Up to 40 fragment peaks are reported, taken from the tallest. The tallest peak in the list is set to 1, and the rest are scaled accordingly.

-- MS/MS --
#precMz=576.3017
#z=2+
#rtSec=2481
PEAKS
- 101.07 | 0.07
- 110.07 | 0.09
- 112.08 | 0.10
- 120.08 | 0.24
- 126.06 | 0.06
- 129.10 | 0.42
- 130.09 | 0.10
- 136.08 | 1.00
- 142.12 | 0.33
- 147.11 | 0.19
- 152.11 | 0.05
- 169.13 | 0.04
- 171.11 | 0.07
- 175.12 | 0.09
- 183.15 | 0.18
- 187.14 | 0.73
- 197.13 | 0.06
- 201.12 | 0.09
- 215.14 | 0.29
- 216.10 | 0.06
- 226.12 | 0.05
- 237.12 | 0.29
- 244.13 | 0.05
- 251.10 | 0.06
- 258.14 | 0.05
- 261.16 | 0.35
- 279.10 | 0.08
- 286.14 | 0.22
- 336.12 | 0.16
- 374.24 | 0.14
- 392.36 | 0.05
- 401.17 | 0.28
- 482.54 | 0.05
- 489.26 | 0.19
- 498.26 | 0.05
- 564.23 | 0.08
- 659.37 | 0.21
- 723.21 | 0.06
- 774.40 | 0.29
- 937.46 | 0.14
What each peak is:
136.08	immonium Y
187.14	a2
129.10	y1-H2O
261.16	y2
215.14	b2
774.40	y7
401.17	int DGID
286.14	int DGI
659.37	y6
147.11	y1
489.26	y4
336.12	int YDG
374.24	y3
937.46	y8
130.09	y1-NH3
279.10	int YD
171.11	int GI
197.13	b2-H2O
251.10	int YD-CO
244.13	y2-NH3
Candidates, best first:
  ITYDGIDINK | almost certain, 99%
Elemental formula: C51H82N12O18 | Calculated mass: 1150.5870 Da | Precursor error: +1.6 ppm | Bonds covered: 7 of 9 | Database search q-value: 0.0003 | Stretches of unproven order: I1-T2, G5-I6

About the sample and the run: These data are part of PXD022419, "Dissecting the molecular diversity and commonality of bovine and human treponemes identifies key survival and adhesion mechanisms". Conditions of this sample: organism: Treponema pedis; material: cell pellet. Digest: trypsin. Spectrometer: Q Exactive.